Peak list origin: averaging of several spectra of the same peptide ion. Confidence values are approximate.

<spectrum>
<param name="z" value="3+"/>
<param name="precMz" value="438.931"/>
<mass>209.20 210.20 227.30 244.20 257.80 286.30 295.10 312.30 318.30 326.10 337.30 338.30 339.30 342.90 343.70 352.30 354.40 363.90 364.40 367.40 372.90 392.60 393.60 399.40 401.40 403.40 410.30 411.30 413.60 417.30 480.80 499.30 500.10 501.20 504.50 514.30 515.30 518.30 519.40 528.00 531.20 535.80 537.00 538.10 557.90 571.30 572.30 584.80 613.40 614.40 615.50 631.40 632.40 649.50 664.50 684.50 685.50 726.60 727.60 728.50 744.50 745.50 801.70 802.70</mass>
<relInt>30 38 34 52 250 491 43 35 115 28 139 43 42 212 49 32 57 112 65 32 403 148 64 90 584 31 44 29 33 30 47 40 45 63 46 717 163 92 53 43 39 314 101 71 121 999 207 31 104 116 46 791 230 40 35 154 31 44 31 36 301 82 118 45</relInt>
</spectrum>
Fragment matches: y4 at 318.30 | y5 +V at 417.30 | y6 +P at 514.30 | y6^2 at 257.80 | y7 +G at 571.30 | y7^2 at 286.30 | y8 +L at 684.50 | y8^2 at 342.90 | y9^2 +L at 399.40 | y10^2 +Y at 480.80 | b4 at 518.30 | b5 +L at 631.40 | b6 +L at 744.50 | b6^2 at 372.90 | b7^2 +G at 401.40 | b9^2 +PV at 499.30 | y3-NH3 at 244.20 | b3-H2O at 337.30 | b5-H2O at 613.40 | b5-NH3 at 614.40 | b6-H2O^2 at 363.90 | y6+i at 515.30 | y7+i at 572.30 | b5-NH3+i at 615.50 | b5+i at 632.40 | y8+i at 685.50 | b6+i at 745.50
ID: QILYLLGPVGGGK
Conf.: almost certain, 99%
Modified residues: none | Monoisotopic mass: 1313.7707 Da | Share of listed intensity explained: 75% | Bonds covered: 7 of 12 | Residues the ladder does not order: Q1-L3, G10-K13

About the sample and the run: Origin (species): Escherichia coli. Fragmentation mode: CID. The fragment scans are low resolution (about ±0.5 m/z).